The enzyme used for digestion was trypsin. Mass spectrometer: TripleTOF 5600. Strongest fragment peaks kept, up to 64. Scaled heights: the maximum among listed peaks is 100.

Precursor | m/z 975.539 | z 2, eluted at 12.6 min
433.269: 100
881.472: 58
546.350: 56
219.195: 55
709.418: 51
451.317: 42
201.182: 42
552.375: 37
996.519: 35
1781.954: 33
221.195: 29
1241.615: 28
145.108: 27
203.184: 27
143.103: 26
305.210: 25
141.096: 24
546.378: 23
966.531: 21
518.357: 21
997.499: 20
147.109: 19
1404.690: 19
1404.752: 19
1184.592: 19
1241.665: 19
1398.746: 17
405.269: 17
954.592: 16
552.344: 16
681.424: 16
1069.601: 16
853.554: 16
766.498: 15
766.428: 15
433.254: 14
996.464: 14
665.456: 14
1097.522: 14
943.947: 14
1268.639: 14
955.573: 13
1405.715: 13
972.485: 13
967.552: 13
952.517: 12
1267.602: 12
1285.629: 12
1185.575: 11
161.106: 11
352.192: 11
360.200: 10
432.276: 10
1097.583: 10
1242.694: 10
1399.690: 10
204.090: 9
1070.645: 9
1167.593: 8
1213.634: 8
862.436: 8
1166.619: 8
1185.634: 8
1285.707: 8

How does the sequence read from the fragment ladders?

The precursor sits at m/z 975.539 with charge 2+, so the neutral mass is 1949.063 Da.

y series, C-terminal residue first, counted from water plus a proton (19.018):
y1 451.317: +432.299 = K(+304.21)
y2 552.375: +101.058 = T
y3 665.456: +113.081 = L/I
y4 766.498: +101.042 = T
y6 954.592: +188.094 = a gap that may be S + T (this step gives no order)
y7 1069.601: +115.009 = possibly D
y9 1241.665: +172.064 = a gap that may be D + G (this step gives no order)
How far from the last y ion to MH+? 708.41 = a gap of unknown composition

b-ion series, N-terminus onward, starting at 1.007 (a proton):
b1 433.269: +432.262 = Q with the terminal +304.21
b2 546.350: +113.081 = L/I
b3 709.418: +163.068 = Y
b4 766.428: +57.010 = G
b5 881.472: +115.044 = D
b? 1184.592: +303.120 = a gap that may be M(+15.99) + R (this step gives no order)
b? 1285.629: +101.037 = T
Beyond the last b ion, up to the whole peptide (MH+, less water): 646.43 = a gap of unknown composition

So far the sequence reads [iTRAQ8plex]-QLYGD(115.009 Da)(188.094 Da)TLTK[iTRAQ8plex], with masses in place of the unread parts. Each L may be isoleucine.

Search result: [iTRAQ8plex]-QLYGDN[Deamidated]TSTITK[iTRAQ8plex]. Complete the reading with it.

- N[Deamidated]: calculated 115.027, observed 115.009
- TS: calculated 188.080, observed 188.094
Whole peptide: calculated 1949.057 Da, measured 1949.063.

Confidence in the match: 0.90
Peak labels: b1 = 433.27; b5 = 881.47; b2 = 546.35; b3 = 709.42; y1 = 451.32; y2 = 552.38; parent-H2O++ = 966.53; a2 = 518.36; y10 = 1404.69; b8 = 1184.59; y9 = 1241.67; a1 = 405.27; y6 = 954.59; a3 = 681.42; y7 = 1069.60; y4 = 766.50; b4 = 766.43; y3 = 665.46; b7 = 1097.52; b9-H2O = 1267.60; b9 = 1285.63; y8-NH3 = 1167.59; y8-H2O = 1166.62